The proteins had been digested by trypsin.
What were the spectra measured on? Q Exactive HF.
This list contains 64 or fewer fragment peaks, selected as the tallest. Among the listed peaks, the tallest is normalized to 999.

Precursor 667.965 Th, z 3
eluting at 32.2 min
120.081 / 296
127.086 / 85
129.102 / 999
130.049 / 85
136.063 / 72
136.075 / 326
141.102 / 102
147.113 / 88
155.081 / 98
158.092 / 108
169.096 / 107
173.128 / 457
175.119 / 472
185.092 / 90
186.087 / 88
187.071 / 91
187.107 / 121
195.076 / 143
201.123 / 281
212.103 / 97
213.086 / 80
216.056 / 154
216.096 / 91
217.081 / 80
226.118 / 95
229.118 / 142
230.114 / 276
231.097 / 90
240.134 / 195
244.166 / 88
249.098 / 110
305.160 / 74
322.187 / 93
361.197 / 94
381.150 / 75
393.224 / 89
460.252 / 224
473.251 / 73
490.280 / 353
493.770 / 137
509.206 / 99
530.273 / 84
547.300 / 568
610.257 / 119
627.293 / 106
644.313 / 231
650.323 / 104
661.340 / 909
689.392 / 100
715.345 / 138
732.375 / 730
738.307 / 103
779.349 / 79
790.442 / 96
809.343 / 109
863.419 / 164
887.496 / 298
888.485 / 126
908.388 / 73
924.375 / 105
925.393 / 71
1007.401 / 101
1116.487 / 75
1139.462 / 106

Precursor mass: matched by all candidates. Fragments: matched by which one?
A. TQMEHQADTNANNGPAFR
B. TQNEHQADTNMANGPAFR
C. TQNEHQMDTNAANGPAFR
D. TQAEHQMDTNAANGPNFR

B. Matching b and y ions: 7 for A, 14 for B, 10 for C and 3 for D.

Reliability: 99%
Ions assigned: immonium F at 120.08; int. GP-CO at 127.09; int. PA-CO at 141.10; int. GP at 155.08; y1-NH3 at 158.09; int. PA at 169.10; y1 at 175.12; int. AN at 186.09; int. AD at 187.07; b2-H2O at 212.10; b2-NH3 at 213.09; int. TN at 216.10; int. DT at 217.08; int. GPA at 226.12; b2 at 230.11; y2-NH3 at 305.16; y2 at 322.19; int. NEH at 381.15; y3 at 393.22; y4-NH3 at 473.25; y4 at 490.28; int. QNEH at 509.21; y5-NH3 at 530.27; y5 at 547.30; b5 at 610.26; y6-NH3 at 644.31; y6 at 661.34; y7-NH3 at 715.35; y7 at 732.38; b6 at 738.31; b7 at 809.34; y8 at 863.42; b8 at 924.38; b9-H2O at 1007.40; b10 at 1139.46